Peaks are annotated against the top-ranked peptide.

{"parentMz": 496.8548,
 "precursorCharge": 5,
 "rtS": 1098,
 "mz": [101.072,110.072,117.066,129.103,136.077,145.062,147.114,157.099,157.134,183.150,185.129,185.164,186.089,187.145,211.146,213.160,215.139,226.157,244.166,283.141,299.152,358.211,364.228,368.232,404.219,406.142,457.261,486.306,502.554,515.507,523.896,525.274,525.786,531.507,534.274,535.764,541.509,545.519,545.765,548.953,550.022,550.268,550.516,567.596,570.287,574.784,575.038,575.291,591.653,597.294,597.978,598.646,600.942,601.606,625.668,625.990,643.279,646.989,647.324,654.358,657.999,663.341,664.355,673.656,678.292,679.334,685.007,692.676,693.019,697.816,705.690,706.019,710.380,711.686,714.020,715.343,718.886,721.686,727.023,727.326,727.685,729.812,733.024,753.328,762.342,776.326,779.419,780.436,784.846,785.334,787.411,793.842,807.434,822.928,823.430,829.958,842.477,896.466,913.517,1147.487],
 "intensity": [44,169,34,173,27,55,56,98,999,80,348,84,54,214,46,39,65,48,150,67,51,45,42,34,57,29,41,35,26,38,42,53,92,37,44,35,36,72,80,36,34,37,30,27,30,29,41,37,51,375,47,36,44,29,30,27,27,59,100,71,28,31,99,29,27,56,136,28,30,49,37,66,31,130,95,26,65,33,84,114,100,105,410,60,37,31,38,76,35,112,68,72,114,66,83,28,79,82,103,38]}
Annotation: y(1) +K (147.114) | y(2) +P (244.166) | y(3) +N (358.211) | y(4) +K (486.306) | y(7)^2+ +GAL (364.228) | y(8) +D (842.477) | y(9) +A (913.517) | y(9)^2+ (457.261) | y(10)^2+ +H (525.786) | y(13)^2+ +SGI (654.358) | y(14)^2+ +E (718.886) | y(15)^2+ +H (787.411) | y(15)^3+ (525.274) | y(16)^2+ +A (822.928) | y(16)^3+ (548.953) | y(17)^2+ +F (896.466) | y(17)^3+ (597.978) | y(18)^3+ +M[Oxidation] (646.989) | y(19)^3+ +N (685.007) | y(20)^3+ +S (714.020) | y(21)^3+ +G (733.024) | b(2) +AI (185.129) | y(1)-H2O (129.103) | y(2)-H2O (226.157) | a(2) (157.134) | int. GS-CO (117.066) | int. GS (145.062) | int. VG (157.099) | int. IV (213.160) | int. GSNM[Oxidation] (406.142) | immonium H (110.072) | y(18)^3+ 13C (647.324) | y(16)^2+ 13C (823.430)
Plausible peptides: {"AIVGSNM[Oxidation]FAHESGIHADGALKNPK": 0.99}
PTMs: oxidation on M7 | Molecular formula: C107H170N32O34S | Cleavages seen: 18 of 23 | Neutral mass: 2479.238 Da | Order not shown by the fragments: A1-I2, S12-I14, G18-L20

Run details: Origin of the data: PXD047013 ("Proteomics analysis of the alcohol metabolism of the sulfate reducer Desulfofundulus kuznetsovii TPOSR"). Sample from Desulfofundulus sp. TPOSR. Experimental condition: strain: TPOSR (DSM 110707); genome: GCF_011393055.1; material: cells; treatment: lactate (20 mM) as electron donor; time: mid-exponential phase. Digestion: trypsin. Instrument: Orbitrap Exploris 480 (fragmentation by HCD).